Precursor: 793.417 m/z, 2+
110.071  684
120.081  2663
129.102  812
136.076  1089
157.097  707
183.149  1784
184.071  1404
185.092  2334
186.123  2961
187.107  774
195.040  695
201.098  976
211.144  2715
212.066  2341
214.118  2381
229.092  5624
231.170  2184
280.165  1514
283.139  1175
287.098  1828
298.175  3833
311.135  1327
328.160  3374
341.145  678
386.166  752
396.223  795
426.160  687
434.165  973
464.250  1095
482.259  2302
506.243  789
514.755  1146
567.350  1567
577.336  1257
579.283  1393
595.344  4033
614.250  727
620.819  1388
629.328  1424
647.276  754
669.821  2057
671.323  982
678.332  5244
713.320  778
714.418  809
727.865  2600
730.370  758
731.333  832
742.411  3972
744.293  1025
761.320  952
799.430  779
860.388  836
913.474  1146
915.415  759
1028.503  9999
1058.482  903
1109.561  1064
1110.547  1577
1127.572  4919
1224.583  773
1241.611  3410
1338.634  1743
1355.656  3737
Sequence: LPSPSLFGNDVNNVL
Certainty: favoured
Alternative assignments: PLSPSLFGNDVNNVL (outside chance)
Neutral mass: 1584.819 Da
Ions assigned for the first candidate: 1028.503 -> b10, 229.092 -> internal-NN, 1127.572 -> b11, 595.344 -> b6, 742.411 -> b7, 298.175 -> b3, 1355.656 -> b13, 1241.611 -> b12, 328.160 -> internal-VNN, 186.123 -> internal-VN-CO, 211.144 -> b2, 120.081 -> immonium F, 214.118 -> internal-VN, 185.092 -> internal-PS, 482.259 -> b5, 231.170 -> y2, 287.098 -> internal-GND, 183.149 -> a2, 1338.634 -> b13-NH3, 1110.547 -> b11-NH3, 567.350 -> a6, 280.165 -> b3-H2O, 629.328 -> internal-PSPSLF, 577.336 -> b6-H2O, 913.474 -> b9, 464.250 -> b5-H2O, 1109.561 -> b11-H2O, 201.098 -> internal-NN-CO, 434.165 -> internal-FGND, 714.418 -> a7, 799.430 -> b8, 1224.583 -> b12-NH3, 386.166 -> internal-GNDV, 157.097 -> internal-PS-CO

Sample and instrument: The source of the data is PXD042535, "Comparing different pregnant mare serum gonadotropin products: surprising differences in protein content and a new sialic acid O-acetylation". The sample material stems from Equus caballus. The study compares the protein composition and the site-specific N-glycosylation of four commercial pregnant mare serum gonadotropin (equine chorionic gonadotropin) products by proteomics. Each product is one run, analysed for protein identification and glycopeptides. Conditions of this sample: material: pregnant mare serum gonadotropin product; product: company D. For digestion, trypsin was used. What were the spectra measured on? Q Exactive.